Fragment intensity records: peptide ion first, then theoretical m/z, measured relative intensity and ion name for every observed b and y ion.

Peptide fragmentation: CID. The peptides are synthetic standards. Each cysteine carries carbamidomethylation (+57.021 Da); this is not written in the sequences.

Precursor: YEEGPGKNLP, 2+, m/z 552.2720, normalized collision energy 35
• 988.473 : 100 "b(9)+"
• 494.740 : 78 "b(9)++"
• 293.113 : 15 "b(2)+"
• 528.314 : 14 "y(5)+"
• 811.431 : 13 "y(8)+"
• 479.177 : 13 "b(4)+"
• 875.389 : 8 "b(8)+"
• 682.388 : 8 "y(7)+"
• 625.367 : 7 "y(6)+"
• 761.346 : 7 "b(7)+"
• 438.198 : 7 "b(8)++"
• 406.219 : 6 "y(8)++"
• 422.156 : 4 "b(3)+"
• 229.155 : 4 "y(2)+"
• 470.740 : 4 "y(9)++"
• 471.293 : 4 "y(4)+"
• 940.473 : 3 "y(9)+"
• 576.230 : 2 "b(5)+"
• 313.187 : 2 "y(6)++"
• 381.177 : 1 "b(7)++"
• 633.251 : 1 "b(6)+"

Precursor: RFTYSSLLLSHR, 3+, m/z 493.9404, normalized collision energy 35
• 512.294 : 100 "y(4)+"
• 399.210 : 76 "y(3)+"
• 855.436 : 53 "b(7)+"
• 625.378 : 51 "y(5)+"
• 742.352 : 31 "b(6)+"
• 968.520 : 20 "b(8)+"
• 313.193 : 13 "y(5)++"
• 484.764 : 11 "b(8)++"
• 312.178 : 11 "y(2)+"
• 256.651 : 9 "y(4)++"
• 175.119 : 7 "y(1)+"
• 428.222 : 7 "b(7)++"
• 662.356 : 5 "y(11)++"
• 369.735 : 5 "y(6)++"
• 655.320 : 5 "b(5)+"
• 568.288 : 5 "b(4)+"
• 653.351 : 5 "b(11)++"
• 405.224 : 5 "b(3)+"
• 541.306 : 4 "b(9)++"
• 738.462 : 4 "y(6)+"
• 584.822 : 4 "b(10)++"
• 304.177 : 3 "b(2)+"
• 413.251 : 3 "y(7)++"
• 538.298 : 3 "y(9)++"
• 825.494 : 3 "y(7)+"
• 456.767 : 2 "y(8)++"
• 200.109 : 2 "y(3)++"
• 371.680 : 2 "b(6)++"
• 1081.604 : 1 "b(9)+"
• 284.648 : 1 "b(4)++"
• 156.593 : 1 "y(2)++"
• 1168.636 : 1 "b(10)+"
• 328.164 : 1 "b(5)++"
• 912.526 : 1 "y(8)+"
• 203.116 : 1 "b(3)++"
• 1176.637 : 1 "y(10)+"
• 1075.589 : 1 "y(9)+"

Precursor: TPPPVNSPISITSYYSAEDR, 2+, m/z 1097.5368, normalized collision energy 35
• 1047.013 : 100 "y(19)++"
• 1501.717 : 84 "y(13)+"
• 1995.966 : 45 "y(18)+"
• 1588.749 : 35 "y(14)+"
• 990.416 : 25 "y(8)+"
• 990.525 : 25 "b(10)+"
• 1291.580 : 25 "y(11)+"
• 1291.689 : 25 "b(13)+"
• 1898.913 : 18 "y(17)+"
• 1702.792 : 16 "y(15)+"
• 903.384 : 15 "y(7)+"
• 903.493 : 15 "b(9)+"
• 740.321 : 14 "y(6)+"
• 1204.548 : 11 "y(10)+"
• 1204.657 : 11 "b(12)+"
• 949.960 : 9 "y(17)++"
• 693.357 : 9 "b(7)+"
• 577.258 : 9 "y(5)+"
• 1091.464 : 9 "y(9)+"
• 606.325 : 5 "b(6)+"
• 1454.753 : 4 "b(14)+"
• 1617.816 : 4 "b(15)+"
• 1904.928 : 4 "b(18)+"
• 1404.664 : 3 "y(12)+"
• 1801.860 : 3 "y(16)+"
• 1103.609 : 2 "b(11)+"
• 490.226 : 2 "y(4)+"
• 492.282 : 2 "b(5)+"
• 1704.848 : 2 "b(16)+"
• 419.188 : 2 "y(3)+"
• 1775.885 : 1 "b(17)+"
• 751.362 : 1 "y(13)++"
• 901.434 : 1 "y(16)++"
• 794.878 : 1 "y(14)++"
• 790.409 : 1 "b(8)+"
• 393.213 : 1 "b(4)+"
• 646.294 : 1 "y(11)++"
• 851.900 : 1 "y(15)++"
• 702.836 : 1 "y(12)++"

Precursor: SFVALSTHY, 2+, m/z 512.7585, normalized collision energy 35
• 790.409 : 100 "y(7)+"
• 691.341 : 95 "y(6)+"
• 843.436 : 70 "b(8)+"
• 235.108 : 59 "b(2)+"
• 334.176 : 51 "b(3)+"
• 620.304 : 48 "y(5)+"
• 507.220 : 40 "y(4)+"
• 405.213 : 39 "b(4)+"
• 182.081 : 24 "y(1)+"
• 319.140 : 23 "y(2)+"
• 422.222 : 22 "b(8)++"
• 420.188 : 22 "y(3)+"
• 395.708 : 16 "y(7)++"
• 605.329 : 14 "b(6)+"
• 518.297 : 6 "b(5)+"
• 706.377 : 2 "b(7)+"
• 469.243 : 1 "y(8)++"
• 346.174 : 1 "y(6)++"
• 310.656 : 1 "y(5)++"
• 254.114 : 1 "y(4)++"
• 937.478 : 1 "y(8)+"

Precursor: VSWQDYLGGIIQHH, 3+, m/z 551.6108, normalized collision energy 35
• 733.862 : 100 "y(12)++"
• 576.793 : 21 "y(10)++"
• 640.823 : 20 "y(11)++"
• 534.278 : 9 "y(4)+"
• 519.280 : 9 "y(9)++"
• 761.405 : 8 "y(7)+"
• 187.108 : 6 "b(2)+"
• 779.336 : 4 "b(6)+"
• 381.206 : 4 "y(7)++"
• 421.194 : 3 "y(3)+"
• 1006.463 : 3 "b(9)+"
• 616.273 : 2 "b(5)+"
• 501.246 : 2 "b(4)+"
• 437.748 : 2 "y(8)++"
• 352.696 : 2 "y(6)++"
• 267.643 : 2 "y(4)++"
• 704.384 : 2 "y(6)+"
• 874.489 : 1 "y(8)+"
• 1119.547 : 1 "b(10)+"
• 647.362 : 1 "y(5)+"
• 892.420 : 1 "b(7)+"
• 324.185 : 1 "y(5)++"
• 749.378 : 1 "b(13)++"
• 293.136 : 1 "y(2)+"
• 373.187 : 1 "b(3)+"
• 1152.580 : 1 "y(10)+"
• 1037.553 : 1 "y(9)+"
• 949.441 : 1 "b(8)+"
• 156.077 : 1 "y(1)+"
• 211.101 : 1 "y(3)++"
• 1232.631 : 1 "b(11)+"
• 1553.750 : 1 "y(13)+"
• 1280.638 : 1 "y(11)+"
• 1360.690 : 1 "b(12)+"

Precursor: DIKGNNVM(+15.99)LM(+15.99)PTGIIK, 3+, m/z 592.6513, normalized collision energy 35
• 628.403 : 100 "y(6)+"
• 888.424 : 61 "b(8)+"
• 888.522 : 61 "y(8)+"
• 574.776 : 51 "b(10)++"
• 444.716 : 38 "b(8)++"
• 444.765 : 38 "y(8)++"
• 775.438 : 37 "y(7)+"
• 518.282 : 36 "y(9)++"
• 1035.558 : 28 "y(9)+"
• 642.321 : 26 "b(6)+"
• 774.418 : 23 "y(14)++"
• 357.213 : 19 "b(3)+"
• 741.389 : 18 "b(7)+"
• 501.258 : 16 "b(9)++"
• 567.817 : 16 "y(10)++"
• 371.198 : 14 "b(7)++"
• 815.421 : 13 "b(15)++"
• 314.705 : 8 "y(6)++"
• 758.879 : 8 "b(14)++"
• 710.370 : 8 "y(13)++"
• 430.302 : 6 "y(4)+"
• 388.223 : 6 "y(7)++"
• 528.278 : 5 "b(5)+"
• 260.197 : 5 "y(2)+"
• 229.118 : 4 "b(2)+"
• 1001.508 : 3 "b(9)+"
• 1148.544 : 3 "b(10)+"
• 673.826 : 3 "b(12)++"
• 531.350 : 3 "y(5)+"
• 624.838 : 3 "y(11)++"
• 414.235 : 2 "b(4)+"
• 321.664 : 2 "b(6)++"
• 702.336 : 1 "b(13)++"
• 373.281 : 1 "y(3)+"
• 187.144 : 1 "y(3)++"
• 623.302 : 1 "b(11)++"
• 830.960 : 1 "y(15)++"
• 264.642 : 1 "b(5)++"
• 266.179 : 1 "y(5)++"
• 1346.644 : 1 "b(12)+"
• 179.110 : 1 "b(3)++"

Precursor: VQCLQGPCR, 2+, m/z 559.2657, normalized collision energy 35
• 890.397 : 100 "y(7)+"
• 489.224 : 74 "y(4)+"
• 617.282 : 34 "y(5)+"
• 730.366 : 25 "y(6)+"
• 629.308 : 24 "b(5)+"
• 228.134 : 22 "b(2)+"
• 501.249 : 21 "b(4)+"
• 388.165 : 20 "b(3)+"
• 432.202 : 19 "y(3)+"
• 509.731 : 16 "y(8)++"
• 445.702 : 11 "y(7)++"
• 686.329 : 8 "b(6)+"
• 943.412 : 5 "b(8)+"
• 175.119 : 2 "y(1)+"
• 335.150 : 1 "y(2)+"
• 245.116 : 1 "y(4)++"
• 783.382 : 1 "b(7)+"
• 1018.456 : 1 "y(8)+"
• 309.145 : 1 "y(5)++"

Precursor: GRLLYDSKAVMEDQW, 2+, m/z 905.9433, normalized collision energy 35
• 718.388 : 100 "b(6)+"
• 1103.621 : 66 "b(10)+"
• 1093.498 : 61 "y(9)+"
• 803.898 : 46 "b(14)++"
• 1478.731 : 30 "b(13)+"
• 805.420 : 29 "b(7)+"
• 933.515 : 29 "b(8)+"
• 1234.661 : 24 "b(11)+"
• 1004.552 : 22 "b(9)+"
• 739.869 : 21 "b(13)++"
• 708.266 : 18 "y(5)+"
• 1363.704 : 17 "b(12)+"
• 603.361 : 15 "b(5)+"
• 682.356 : 8 "b(12)++"
• 440.298 : 7 "b(4)+"
• 807.334 : 7 "y(6)+"
• 878.371 : 5 "y(7)+"
• 1208.525 : 5 "y(10)+"
• 1006.466 : 5 "y(8)+"
• 333.156 : 4 "y(2)+"
• 877.433 : 4 "y(14)++"
• 1371.589 : 4 "y(11)+"
• 577.225 : 3 "y(4)+"
• 448.183 : 2 "y(3)+"
• 552.314 : 2 "b(10)++"
• 617.834 : 2 "b(11)++"
• 1597.757 : 2 "y(13)+"
• 502.780 : 2 "b(9)++"
• 1606.789 : 2 "b(14)+"
• 327.214 : 2 "b(3)+"
• 686.298 : 2 "y(11)++"
• 799.382 : 1 "y(13)++"
• 1484.673 : 1 "y(12)+"
• 547.253 : 1 "y(9)++"
• 742.840 : 1 "y(12)++"
• 403.214 : 1 "b(7)++"
• 467.261 : 1 "b(8)++"

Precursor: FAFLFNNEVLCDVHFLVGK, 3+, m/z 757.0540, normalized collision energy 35
• 895.948 : 100 "y(15)++"
• 952.490 : 48 "y(16)++"
• 822.414 : 25 "y(14)++"
• 366.181 : 11 "b(3)+"
• 479.265 : 5 "b(4)+"
• 1061.543 : 5 "y(18)++"
• 1062.025 : 5 "b(18)++"
• 708.371 : 4 "y(12)++"
• 626.334 : 3 "b(5)+"
• 643.850 : 2 "y(11)++"
• 765.393 : 2 "y(13)++"
• 594.316 : 2 "y(10)++"
• 537.774 : 2 "y(9)++"
• 219.113 : 2 "b(2)+"
• 1187.624 : 2 "y(10)+"
• 740.377 : 2 "b(6)+"
• 1074.540 : 2 "y(9)+"
• 700.414 : 1 "y(6)+"
• 1033.514 : 1 "b(17)++"
• 563.355 : 1 "y(5)+"
• 914.509 : 1 "y(8)+"
• 799.482 : 1 "y(7)+"
• 416.287 : 1 "y(4)+"
• 854.420 : 1 "b(7)+"
• 1082.531 : 1 "b(9)+"
• 983.462 : 1 "b(8)+"
• 303.203 : 1 "y(3)+"
• 1286.693 : 1 "y(11)+"
• 400.245 : 1 "y(7)++"
• 350.711 : 1 "y(6)++"
• 1195.615 : 1 "b(10)+"
• 927.438 : 1 "b(15)++"
• 1470.672 : 1 "b(12)+"
• 282.181 : 1 "y(5)++"
• 1415.735 : 1 "y(12)+"
• 1355.645 : 1 "b(11)+"
• 1569.741 : 1 "b(13)+"
• 1903.974 : 1 "y(16)+"

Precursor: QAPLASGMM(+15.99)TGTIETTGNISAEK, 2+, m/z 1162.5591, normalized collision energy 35
• 1063.011 : 100 "y(21)++"
• 1049.511 : 50 "y(10)+"
• 1098.530 : 29 "y(22)++"
• 920.468 : 24 "y(9)+"
• 1320.664 : 21 "y(13)+"
• 1421.712 : 17 "y(14)+"
• 1568.747 : 16 "y(15)+"
• 819.421 : 15 "y(8)+"
• 1756.809 : 14 "y(17)+"
• 1843.841 : 14 "y(18)+"
• 718.373 : 13 "y(7)+"
• 434.225 : 9 "y(4)+"
• 957.943 : 8 "y(19)++"
• 1404.650 : 7 "b(14)+"
• 1275.607 : 7 "b(13)+"
• 1263.643 : 7 "y(12)+"
• 1914.878 : 5 "y(19)+"
• 661.352 : 5 "y(6)+"
• 1061.475 : 4 "b(11)+"
• 1890.894 : 4 "b(19)+"
• 903.406 : 4 "b(9)+"
• 1699.788 : 4 "y(16)+"
• 547.309 : 3 "y(5)+"
• 1004.454 : 3 "b(10)+"
• 922.424 : 3 "y(18)++"
• 756.371 : 2 "b(8)+"
• 568.309 : 2 "b(6)+"
• 1505.697 : 2 "b(15)+"
• 1606.745 : 2 "b(16)+"
• 1014.485 : 2 "y(20)++"
• 878.908 : 2 "y(17)++"
• 481.277 : 1 "b(5)+"
• 347.193 : 1 "y(3)+"
• 632.325 : 1 "y(12)++"
• 711.360 : 1 "y(14)++"
• 850.398 : 1 "y(16)++"
• 625.330 : 1 "b(7)+"
• 1777.810 : 1 "b(18)+"
• 1663.767 : 1 "b(17)+"
• 1977.926 : 1 "b(20)+"

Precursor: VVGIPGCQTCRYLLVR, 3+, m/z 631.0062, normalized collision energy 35
• 761.885 : 100 "y(12)++"
• 846.937 : 41 "y(14)++"
• 369.250 : 9 "b(4)+"
• 256.166 : 3 "b(3)+"
• 199.144 : 3 "b(2)+"
• 604.832 : 2 "y(9)++"
• 500.355 : 2 "y(4)+"
• 387.271 : 1 "y(3)+"
• 466.302 : 1 "b(5)+"
• 713.358 : 1 "y(11)++"
• 896.471 : 1 "y(15)++"
• 818.427 : 1 "y(13)++"
• 540.803 : 1 "y(8)++"
• 819.520 : 1 "y(6)+"
• 684.847 : 1 "y(10)++"
• 811.413 : 1 "b(8)+"
• 523.324 : 1 "b(6)+"
• 809.416 : 1 "b(14)++"
• 696.332 : 1 "b(12)++"
• 858.950 : 1 "b(15)++"
• 332.213 : 1 "y(5)++"
• 410.264 : 1 "y(6)++"
• 752.874 : 1 "b(13)++"
• 490.279 : 1 "y(7)++"
• 663.419 : 1 "y(5)+"
• 683.354 : 1 "b(7)+"
• 912.461 : 1 "b(9)+"
• 274.187 : 1 "y(2)+"
• 1080.598 : 1 "y(8)+"
• 1072.491 : 1 "b(10)+"
• 979.551 : 1 "y(7)+"

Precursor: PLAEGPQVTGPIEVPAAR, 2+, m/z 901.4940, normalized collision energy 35
• 1010.563 : 100 "y(10)+"
• 909.515 : 55 "y(9)+"
• 414.246 : 43 "y(4)+"
• 1391.764 : 41 "y(14)+"
• 792.425 : 38 "b(8)+"
• 1388.742 : 32 "b(14)+"
• 852.494 : 30 "y(8)+"
• 1334.743 : 30 "y(13)+"
• 796.426 : 22 "y(16)++"
• 513.314 : 22 "y(5)+"
• 1109.631 : 17 "y(11)+"
• 1289.674 : 14 "b(13)+"
• 642.357 : 12 "y(6)+"
• 411.224 : 12 "b(4)+"
• 950.494 : 10 "b(10)+"
• 693.357 : 9 "b(7)+"
• 1160.631 : 9 "b(12)+"
• 667.875 : 7 "y(13)++"
• 1520.807 : 6 "y(15)+"
• 696.386 : 6 "y(14)++"
• 893.473 : 5 "b(9)+"
• 468.245 : 5 "b(5)+"
• 760.907 : 5 "y(15)++"
• 1627.869 : 4 "b(17)+"
• 1591.844 : 3 "y(16)+"
• 282.181 : 3 "b(3)+"
• 755.441 : 3 "y(7)+"
• 1237.690 : 3 "y(12)+"
• 1047.547 : 2 "b(11)+"
• 1556.832 : 2 "b(16)+"
• 565.298 : 1 "b(6)+"
• 1485.795 : 1 "b(15)+"
• 317.193 : 1 "y(3)+"
• 619.349 : 1 "y(12)++"
• 505.785 : 1 "y(10)++"
• 555.319 : 1 "y(11)++"

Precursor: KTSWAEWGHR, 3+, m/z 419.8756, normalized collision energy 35
• 565.262 : 100 "y(9)++"
• 369.199 : 57 "y(3)+"
• 555.279 : 50 "y(4)+"
• 278.143 : 49 "y(4)++"
• 514.738 : 35 "y(8)++"
• 703.341 : 29 "b(6)+"
• 574.298 : 26 "b(5)+"
• 159.095 : 17 "b(3)++"
• 175.119 : 16 "y(1)+"
• 471.222 : 15 "y(7)++"
• 312.178 : 13 "y(2)+"
• 445.214 : 13 "b(7)++"
• 542.254 : 11 "b(9)++"
• 185.103 : 11 "y(3)++"
• 378.183 : 10 "y(6)++"
• 503.261 : 10 "b(4)+"
• 684.321 : 6 "y(5)+"
• 473.725 : 5 "b(8)++"
• 352.174 : 4 "b(6)++"
• 755.358 : 4 "y(6)+"
• 317.182 : 4 "b(3)+"
• 230.150 : 3 "b(2)+"
• 287.653 : 3 "b(5)++"
• 156.593 : 2 "y(2)++"
• 946.442 : 1 "b(8)+"
• 252.134 : 1 "b(4)++"
• 889.420 : 1 "b(7)+"
• 941.438 : 1 "y(7)+"